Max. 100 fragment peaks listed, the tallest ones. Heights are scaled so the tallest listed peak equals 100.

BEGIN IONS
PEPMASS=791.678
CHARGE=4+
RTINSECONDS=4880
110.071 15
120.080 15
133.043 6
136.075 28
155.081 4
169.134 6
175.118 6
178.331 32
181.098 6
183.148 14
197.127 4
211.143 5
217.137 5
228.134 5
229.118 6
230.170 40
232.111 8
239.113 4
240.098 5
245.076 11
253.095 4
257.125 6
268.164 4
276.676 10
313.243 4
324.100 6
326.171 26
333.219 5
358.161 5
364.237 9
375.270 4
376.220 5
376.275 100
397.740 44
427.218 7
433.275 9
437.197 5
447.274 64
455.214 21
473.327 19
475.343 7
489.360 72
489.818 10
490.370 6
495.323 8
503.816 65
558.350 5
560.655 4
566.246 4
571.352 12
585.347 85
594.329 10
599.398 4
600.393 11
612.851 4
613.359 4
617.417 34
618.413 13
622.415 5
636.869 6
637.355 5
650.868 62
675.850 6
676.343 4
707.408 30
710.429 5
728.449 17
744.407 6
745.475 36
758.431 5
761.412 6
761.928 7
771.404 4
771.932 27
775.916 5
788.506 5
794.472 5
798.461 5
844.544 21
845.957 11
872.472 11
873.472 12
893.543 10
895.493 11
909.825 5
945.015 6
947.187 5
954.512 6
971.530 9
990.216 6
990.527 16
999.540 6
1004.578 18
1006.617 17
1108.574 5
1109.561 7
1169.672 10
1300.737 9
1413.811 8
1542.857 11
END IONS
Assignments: 376.275 y1 +K(+229.16); 489.360 y2 +L; 617.417 y3 +Q; 745.475 y4 +Q; 844.544 y5 +V; 1004.578 y6 +C(+57.02); 495.323 b2 +(+229.16)-KH; 276.676 b3++ +G; 333.219 b4++ +L; 794.472 b5 +E; 397.740 b5++; 893.543 b6 +V; 447.274 b6++; 1006.617 b7 +I; 503.816 b7++; 585.347 b8++ +Y; 1300.737 b9 +M; 650.868 b9++; 1413.811 b10 +I; 707.408 b10++; 1542.857 b11 +E; 771.932 b11++; 600.393 y3-NH3; 728.449 y4-NH3; 268.164 b3-NH3++; 990.527 b15-NH3++; 183.148 internal PI-CO; 211.143 internal PI; 228.134 internal VQ; 229.118 internal EV; 245.076 internal DE; 257.125 internal QQ; 324.100 internal YC(+57.02); 326.171 internal PID; 358.161 internal IDE; 376.220 internal VIY; 455.214 internal EPID; 110.071 Imm-H; 133.043 Imm-C(cam); 136.075 Imm-Y; 230.170 whole tag
Likeliest peptide: (+229.16)-KHGLEVIYMIEPIDEYC(+57.02)VQQLK(+229.16) (60%) or K(+229.16)HGLEVIYMIEPIDEYC(+57.02)VQQLK(+229.16) (40%)
Same sequence; the site is what is uncertain.
Organism: Homo sapiens

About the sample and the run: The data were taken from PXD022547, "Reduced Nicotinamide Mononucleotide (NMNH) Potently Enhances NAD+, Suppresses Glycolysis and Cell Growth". Taxon: Homo sapiens. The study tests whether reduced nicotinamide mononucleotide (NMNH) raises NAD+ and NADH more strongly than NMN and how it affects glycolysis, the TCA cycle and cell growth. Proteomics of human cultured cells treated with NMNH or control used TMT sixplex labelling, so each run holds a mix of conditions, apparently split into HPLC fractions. The sample: material: cultured cells. Enzyme used for proteolysis: trypsin. Setup: Orbitrap Fusion Lumos, HCD.